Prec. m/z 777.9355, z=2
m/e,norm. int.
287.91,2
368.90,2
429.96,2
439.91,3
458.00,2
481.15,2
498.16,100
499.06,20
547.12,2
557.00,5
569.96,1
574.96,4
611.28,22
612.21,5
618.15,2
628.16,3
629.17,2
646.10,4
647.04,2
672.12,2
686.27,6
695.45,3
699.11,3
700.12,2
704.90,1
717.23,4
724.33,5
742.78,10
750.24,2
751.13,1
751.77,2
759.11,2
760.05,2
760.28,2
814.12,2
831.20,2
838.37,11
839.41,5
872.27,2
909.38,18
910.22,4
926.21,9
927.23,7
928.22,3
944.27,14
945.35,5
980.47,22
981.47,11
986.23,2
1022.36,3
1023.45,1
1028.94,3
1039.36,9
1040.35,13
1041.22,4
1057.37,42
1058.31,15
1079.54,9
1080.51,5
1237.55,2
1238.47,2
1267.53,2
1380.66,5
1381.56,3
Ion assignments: 498.16 [y4]; 611.28 [y5]; 724.33 [y6]; 838.37 [y7]; 909.38 [y8]; 980.47 [y9]; 1079.54 [y10]; 1237.55 [y12]; 574.96 [b6]; 646.10 [b7]; 717.23 [b8]; 831.20 [b9]; 944.27 [b10]; 1057.37 [b11]; 1267.53 [b13]; 1380.66 [b14]; 481.15 [y4-NH3]; 458.00 [b5-H2O]; 557.00 [b6-H2O]; 628.16 [b7-H2O]; 699.11 [b8-H2O]; 926.21 [b10-H2O]; 1039.36 [b11-H2O]; 1040.35 [b11-NH3]; 499.06 [y4 13C]; 612.21 [y5 13C]; 629.17 [b7-H2O 13C]; 647.04 [b7 13C]; 839.41 [y7 13C]; 910.22 [y8 13C]; 945.35 [b10 13C]; 981.47 [y9 13C]; 1041.22 [b11-NH3 13C]; 1058.31 [b11 13C]; 1080.51 [y10 13C]; 1238.47 [y12 13C]; 1381.56 [b14 13C]
Best candidate: EGMSAVAANLIPLLR
How sure: 75%
Alternatives: DGMATVAANLIPLLR (prob. 25%)
Measured neutral mass: 1553.856 Da

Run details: Taxonomy: Rhizobium cf. leguminosarum. Sample conditions: material: whole cell lysate; treatment: sulfoquinovose. The sample was digested using trypsin. Peptides were fragmented with CID and the spectra were recorded on LTQ Orbitrap Elite. Fragments were measured at unit resolution, so match them within 0.5 m/z.